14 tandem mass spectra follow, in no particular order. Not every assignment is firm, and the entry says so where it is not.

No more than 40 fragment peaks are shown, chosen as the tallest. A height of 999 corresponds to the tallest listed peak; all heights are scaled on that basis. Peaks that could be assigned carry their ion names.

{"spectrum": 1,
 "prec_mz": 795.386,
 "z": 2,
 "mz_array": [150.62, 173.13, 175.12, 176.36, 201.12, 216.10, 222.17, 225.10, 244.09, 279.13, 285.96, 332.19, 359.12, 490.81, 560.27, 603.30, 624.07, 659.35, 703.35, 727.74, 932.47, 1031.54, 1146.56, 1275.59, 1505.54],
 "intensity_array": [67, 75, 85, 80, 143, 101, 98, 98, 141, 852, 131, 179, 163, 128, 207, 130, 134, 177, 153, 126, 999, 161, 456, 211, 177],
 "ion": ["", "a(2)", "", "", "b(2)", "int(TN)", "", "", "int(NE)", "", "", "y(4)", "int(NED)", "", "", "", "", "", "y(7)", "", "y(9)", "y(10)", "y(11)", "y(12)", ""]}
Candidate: VTNEDVTQEELGGAK
Match probability: 0.99
Formula: C65H108N18O28; Calculated mass: 1588.7580 Da; Protein: Propionyl-CoA carboxylase beta chain, mitochondrial (PCCB, P05166); Location: 234-248

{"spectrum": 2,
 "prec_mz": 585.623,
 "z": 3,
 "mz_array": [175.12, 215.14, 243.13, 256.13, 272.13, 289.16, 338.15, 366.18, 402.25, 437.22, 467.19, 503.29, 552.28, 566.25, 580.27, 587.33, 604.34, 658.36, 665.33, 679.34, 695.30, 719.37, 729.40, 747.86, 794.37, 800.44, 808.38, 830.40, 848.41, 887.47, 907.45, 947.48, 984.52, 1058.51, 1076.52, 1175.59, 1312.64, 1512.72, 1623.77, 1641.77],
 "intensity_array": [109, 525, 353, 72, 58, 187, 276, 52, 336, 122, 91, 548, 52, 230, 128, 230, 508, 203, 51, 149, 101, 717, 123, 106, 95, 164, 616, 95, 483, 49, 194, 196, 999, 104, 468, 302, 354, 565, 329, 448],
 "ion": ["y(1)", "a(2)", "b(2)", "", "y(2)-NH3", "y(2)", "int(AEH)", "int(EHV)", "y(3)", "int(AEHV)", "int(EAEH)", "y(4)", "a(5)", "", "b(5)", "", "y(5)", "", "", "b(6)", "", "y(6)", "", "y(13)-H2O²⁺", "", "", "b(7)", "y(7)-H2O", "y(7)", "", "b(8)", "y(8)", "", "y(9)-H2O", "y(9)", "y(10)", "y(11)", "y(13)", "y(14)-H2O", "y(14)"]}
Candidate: LEAEHVEVEDTTLNR
Match probability: 0.99
Formula: C73H119N21O29; Calculated mass: 1753.8483 Da; Protein: BolA-like protein 2 (BOLA2, Q9H3K6); Location: 16-30

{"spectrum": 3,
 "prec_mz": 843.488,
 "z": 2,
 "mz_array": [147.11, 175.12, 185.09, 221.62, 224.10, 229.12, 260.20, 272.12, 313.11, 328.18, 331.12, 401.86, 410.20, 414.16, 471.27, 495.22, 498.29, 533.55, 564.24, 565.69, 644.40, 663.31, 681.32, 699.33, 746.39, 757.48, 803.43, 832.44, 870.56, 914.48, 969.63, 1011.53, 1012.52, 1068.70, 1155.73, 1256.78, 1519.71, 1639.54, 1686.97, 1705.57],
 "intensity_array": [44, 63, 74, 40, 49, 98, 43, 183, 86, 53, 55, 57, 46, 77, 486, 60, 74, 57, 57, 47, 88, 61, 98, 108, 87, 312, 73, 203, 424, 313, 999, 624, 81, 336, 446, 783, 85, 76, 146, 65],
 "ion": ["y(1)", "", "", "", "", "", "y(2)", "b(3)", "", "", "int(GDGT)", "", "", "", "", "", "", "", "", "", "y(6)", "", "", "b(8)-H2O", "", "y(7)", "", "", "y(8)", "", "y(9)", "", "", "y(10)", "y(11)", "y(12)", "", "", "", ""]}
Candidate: VGDGTTSVVIIAAELLK
Match probability: 0.99
Formula: C75H132N18O25; Calculated mass: 1684.9611 Da; Protein: T-complex protein 1 subunit alpha (TCP1, P17987); Location: 86-102

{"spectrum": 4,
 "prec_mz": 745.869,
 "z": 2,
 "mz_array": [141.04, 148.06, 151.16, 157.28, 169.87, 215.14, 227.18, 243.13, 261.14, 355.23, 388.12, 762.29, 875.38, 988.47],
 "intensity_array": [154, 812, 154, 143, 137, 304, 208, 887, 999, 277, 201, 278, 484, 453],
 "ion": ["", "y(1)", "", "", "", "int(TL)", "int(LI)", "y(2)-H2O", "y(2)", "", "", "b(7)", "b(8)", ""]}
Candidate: MTLEGDDLILEIE
Match probability: 0.90
Formula: C64H107N13O25S; Calculated mass: 1489.7222 Da; Protein: Pyruvate carboxylase, mitochondrial (PC, P11498); Location: 1166-1178

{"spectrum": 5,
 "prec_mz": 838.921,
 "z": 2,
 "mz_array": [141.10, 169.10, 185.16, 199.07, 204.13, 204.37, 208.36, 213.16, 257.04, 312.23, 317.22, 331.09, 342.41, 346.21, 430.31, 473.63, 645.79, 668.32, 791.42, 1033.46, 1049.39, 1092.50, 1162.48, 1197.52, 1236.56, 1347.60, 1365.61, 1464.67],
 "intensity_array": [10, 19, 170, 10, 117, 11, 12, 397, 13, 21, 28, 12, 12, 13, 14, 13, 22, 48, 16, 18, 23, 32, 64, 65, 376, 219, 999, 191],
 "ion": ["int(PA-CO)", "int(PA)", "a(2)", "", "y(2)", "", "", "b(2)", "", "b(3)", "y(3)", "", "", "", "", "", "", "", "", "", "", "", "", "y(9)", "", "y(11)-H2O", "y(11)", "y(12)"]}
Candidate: LVVPASQC[Glutathione]GSLIGK
Match probability: 0.35

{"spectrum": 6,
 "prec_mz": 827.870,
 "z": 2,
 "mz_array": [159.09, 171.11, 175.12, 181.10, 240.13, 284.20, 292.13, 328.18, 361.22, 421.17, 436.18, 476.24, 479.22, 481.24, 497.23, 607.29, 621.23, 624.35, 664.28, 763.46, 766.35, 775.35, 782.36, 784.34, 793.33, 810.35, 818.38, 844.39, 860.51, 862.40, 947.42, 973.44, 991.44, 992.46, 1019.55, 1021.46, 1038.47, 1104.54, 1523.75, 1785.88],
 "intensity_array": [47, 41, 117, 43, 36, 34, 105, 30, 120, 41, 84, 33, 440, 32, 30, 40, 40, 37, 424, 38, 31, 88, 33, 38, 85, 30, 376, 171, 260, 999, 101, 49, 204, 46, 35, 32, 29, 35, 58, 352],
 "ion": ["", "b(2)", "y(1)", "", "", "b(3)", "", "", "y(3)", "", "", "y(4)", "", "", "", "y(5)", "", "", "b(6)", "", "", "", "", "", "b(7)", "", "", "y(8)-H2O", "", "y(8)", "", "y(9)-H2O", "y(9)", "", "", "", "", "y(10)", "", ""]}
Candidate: AVLVDLEPGTMDSVR and an iron(III) ion in place of three protons (+52.911 Da), position not fixed by the fragments
Match probability: 0.90

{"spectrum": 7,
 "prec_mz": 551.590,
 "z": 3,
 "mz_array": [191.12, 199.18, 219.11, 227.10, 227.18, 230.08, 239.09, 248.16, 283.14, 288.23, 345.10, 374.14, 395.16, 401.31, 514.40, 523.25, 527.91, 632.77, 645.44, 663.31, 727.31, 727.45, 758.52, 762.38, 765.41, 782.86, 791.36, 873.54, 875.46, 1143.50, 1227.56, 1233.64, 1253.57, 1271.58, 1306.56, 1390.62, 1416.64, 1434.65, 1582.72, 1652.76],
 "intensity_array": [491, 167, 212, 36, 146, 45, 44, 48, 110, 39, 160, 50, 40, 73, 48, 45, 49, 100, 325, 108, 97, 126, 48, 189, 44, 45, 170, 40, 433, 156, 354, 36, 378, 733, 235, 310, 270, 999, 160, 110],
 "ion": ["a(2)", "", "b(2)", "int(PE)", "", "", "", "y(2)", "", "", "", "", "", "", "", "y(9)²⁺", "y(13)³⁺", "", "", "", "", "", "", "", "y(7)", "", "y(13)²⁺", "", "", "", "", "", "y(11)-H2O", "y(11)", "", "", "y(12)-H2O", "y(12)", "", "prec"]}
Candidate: AFYPEEISSMVLTK and a calcium ion in place of two protons (+37.947 Da), position not fixed by the fragments
Match probability: 0.35

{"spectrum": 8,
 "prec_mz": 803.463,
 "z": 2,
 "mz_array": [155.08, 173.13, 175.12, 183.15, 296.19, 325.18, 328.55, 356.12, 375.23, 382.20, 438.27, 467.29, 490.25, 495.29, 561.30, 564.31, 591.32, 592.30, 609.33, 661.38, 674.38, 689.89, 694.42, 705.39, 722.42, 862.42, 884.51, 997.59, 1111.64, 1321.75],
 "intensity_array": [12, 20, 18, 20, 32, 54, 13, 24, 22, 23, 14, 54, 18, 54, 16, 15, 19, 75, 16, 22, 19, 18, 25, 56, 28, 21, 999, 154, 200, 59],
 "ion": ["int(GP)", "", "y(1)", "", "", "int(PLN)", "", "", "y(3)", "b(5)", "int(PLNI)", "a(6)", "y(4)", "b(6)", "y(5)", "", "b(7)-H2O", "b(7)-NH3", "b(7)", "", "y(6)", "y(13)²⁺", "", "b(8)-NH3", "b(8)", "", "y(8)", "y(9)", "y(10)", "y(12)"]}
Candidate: GGLGPLNIPLLADVTR
Match probability: 0.90
Formula: C72H124N20O21; Calculated mass: 1604.9250 Da; Protein: Peroxiredoxin-2 (PRDX2, P32119); Location: 94-109

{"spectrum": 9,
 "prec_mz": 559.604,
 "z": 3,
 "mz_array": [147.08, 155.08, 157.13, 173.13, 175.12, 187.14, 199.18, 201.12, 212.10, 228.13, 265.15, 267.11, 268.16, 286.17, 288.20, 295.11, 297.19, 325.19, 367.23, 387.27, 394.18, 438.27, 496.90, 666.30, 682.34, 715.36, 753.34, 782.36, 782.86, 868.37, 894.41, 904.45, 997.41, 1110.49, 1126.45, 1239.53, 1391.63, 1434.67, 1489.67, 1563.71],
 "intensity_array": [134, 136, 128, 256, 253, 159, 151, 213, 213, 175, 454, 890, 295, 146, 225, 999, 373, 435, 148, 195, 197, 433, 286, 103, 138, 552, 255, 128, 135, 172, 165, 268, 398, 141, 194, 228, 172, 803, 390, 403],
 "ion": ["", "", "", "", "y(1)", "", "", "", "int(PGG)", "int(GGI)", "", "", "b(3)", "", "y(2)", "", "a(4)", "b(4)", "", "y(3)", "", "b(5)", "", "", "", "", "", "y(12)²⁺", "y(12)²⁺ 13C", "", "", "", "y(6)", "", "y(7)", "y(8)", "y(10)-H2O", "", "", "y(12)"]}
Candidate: IPGGIIEDSC[Glutathione]VLR
Match probability: 0.85
Formula: C69H117N19O25S2; Calculated mass: 1675.7909 Da; Protein: T-complex protein 1 subunit gamma (CCT3, P49368); Location: 204-216

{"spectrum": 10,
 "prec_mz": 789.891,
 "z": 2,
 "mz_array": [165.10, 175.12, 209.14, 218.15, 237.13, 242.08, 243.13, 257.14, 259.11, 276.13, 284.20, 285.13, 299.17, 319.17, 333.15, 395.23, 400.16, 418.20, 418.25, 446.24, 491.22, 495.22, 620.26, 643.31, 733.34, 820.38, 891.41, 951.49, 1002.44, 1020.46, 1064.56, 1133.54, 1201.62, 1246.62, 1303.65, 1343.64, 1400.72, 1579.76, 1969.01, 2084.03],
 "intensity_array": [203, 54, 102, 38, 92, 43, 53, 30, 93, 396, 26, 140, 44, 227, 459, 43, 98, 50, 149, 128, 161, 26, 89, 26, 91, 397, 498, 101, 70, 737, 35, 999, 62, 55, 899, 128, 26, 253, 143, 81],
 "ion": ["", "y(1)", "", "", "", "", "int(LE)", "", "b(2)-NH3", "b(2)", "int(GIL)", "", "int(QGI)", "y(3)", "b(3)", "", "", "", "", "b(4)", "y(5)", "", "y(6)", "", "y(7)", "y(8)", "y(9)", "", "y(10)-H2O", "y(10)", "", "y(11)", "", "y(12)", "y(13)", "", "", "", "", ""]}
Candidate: FQGILEASLEGDSGR
Match probability: 0.99
Formula: C67H107N19O25; Calculated mass: 1577.7686 Da; Protein: Fatty acid synthase (FASN, P49327); Location: 1005-1019

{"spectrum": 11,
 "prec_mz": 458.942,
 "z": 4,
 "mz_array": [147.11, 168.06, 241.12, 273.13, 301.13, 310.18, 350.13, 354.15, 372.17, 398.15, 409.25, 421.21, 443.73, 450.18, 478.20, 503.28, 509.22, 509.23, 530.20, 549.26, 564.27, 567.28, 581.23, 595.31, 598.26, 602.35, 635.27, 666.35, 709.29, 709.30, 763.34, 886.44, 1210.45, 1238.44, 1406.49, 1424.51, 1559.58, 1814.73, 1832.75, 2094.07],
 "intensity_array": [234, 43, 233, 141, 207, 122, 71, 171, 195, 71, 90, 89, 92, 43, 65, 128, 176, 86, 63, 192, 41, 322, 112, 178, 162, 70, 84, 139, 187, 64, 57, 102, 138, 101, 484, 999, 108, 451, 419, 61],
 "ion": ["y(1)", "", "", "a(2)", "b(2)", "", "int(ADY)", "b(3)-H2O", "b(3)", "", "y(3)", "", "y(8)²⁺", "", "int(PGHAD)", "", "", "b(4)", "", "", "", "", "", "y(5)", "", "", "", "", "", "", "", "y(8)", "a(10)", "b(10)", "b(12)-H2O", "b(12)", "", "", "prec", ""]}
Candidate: HYAHTDC[Cysteinyl]PGHADYVK
Match probability: 0.85
Formula: C78H109N23O25S2; Calculated mass: 1831.7406 Da; Protein: Elongation factor Tu, mitochondrial (TUFM, P49411); Location: 124-138

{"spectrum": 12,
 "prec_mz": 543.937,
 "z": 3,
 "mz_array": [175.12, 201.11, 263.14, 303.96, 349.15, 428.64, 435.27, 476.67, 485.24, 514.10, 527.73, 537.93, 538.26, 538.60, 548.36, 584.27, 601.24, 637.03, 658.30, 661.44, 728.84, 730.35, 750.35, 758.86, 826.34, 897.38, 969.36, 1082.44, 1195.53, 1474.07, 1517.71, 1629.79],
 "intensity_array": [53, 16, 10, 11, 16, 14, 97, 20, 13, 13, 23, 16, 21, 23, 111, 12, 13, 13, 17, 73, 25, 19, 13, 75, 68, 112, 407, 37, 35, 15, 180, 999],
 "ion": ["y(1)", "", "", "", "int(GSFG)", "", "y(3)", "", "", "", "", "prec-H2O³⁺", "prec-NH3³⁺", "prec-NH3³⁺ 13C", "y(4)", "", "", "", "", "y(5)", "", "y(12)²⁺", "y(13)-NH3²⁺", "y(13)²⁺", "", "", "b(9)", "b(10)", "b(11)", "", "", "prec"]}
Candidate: IGSFGPQEDLLFLR and a calcium ion in place of two protons (+37.947 Da), position not fixed by the fragments
Match probability: 0.40

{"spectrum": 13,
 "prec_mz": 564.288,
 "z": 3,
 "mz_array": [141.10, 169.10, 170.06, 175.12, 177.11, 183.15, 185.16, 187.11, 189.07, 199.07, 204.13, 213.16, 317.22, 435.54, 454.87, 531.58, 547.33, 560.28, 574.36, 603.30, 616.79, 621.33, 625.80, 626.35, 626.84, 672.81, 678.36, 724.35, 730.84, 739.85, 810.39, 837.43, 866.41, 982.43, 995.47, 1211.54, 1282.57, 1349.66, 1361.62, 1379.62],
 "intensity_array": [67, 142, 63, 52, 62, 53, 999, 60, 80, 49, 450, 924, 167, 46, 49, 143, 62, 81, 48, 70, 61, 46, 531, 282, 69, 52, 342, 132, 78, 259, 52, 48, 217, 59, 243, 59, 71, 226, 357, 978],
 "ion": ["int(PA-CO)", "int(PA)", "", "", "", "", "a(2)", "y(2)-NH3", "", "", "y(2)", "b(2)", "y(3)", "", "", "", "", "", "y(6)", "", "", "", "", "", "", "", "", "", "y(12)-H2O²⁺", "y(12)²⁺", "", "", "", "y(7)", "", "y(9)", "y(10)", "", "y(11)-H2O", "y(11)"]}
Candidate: LVVPATQC[Glutathione]GSLIGK
Match probability: 0.90
Formula: C71H123N19O24S2; Calculated mass: 1689.8430 Da; Protein: Poly(rC)-binding protein 1 (PCBP1, Q15365); Location: 102-115

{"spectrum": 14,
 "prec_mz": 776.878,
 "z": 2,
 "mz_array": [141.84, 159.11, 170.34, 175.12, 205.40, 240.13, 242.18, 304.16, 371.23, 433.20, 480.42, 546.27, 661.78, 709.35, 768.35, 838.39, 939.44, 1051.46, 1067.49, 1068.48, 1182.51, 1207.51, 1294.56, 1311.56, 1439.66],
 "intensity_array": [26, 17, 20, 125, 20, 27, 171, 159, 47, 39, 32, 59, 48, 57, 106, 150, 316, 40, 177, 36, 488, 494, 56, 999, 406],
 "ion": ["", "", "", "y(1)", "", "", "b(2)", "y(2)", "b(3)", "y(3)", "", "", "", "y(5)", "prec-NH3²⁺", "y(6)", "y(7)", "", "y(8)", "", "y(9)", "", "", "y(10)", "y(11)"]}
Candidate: LKEDQTEYLEER
Match probability: 0.99
Formula: C66H105N17O26; Calculated mass: 1551.7417 Da

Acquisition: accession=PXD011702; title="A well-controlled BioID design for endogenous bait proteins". The specimen is from Homo sapiens. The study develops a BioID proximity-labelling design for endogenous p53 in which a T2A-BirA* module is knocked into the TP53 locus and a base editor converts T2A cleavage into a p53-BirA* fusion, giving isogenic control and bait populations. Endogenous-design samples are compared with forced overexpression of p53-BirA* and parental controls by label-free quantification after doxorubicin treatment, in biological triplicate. Enzyme: trypsin. Instrument of acquisition: Q Exactive. The software merged each recognised isotope cluster into one peak at charge 1.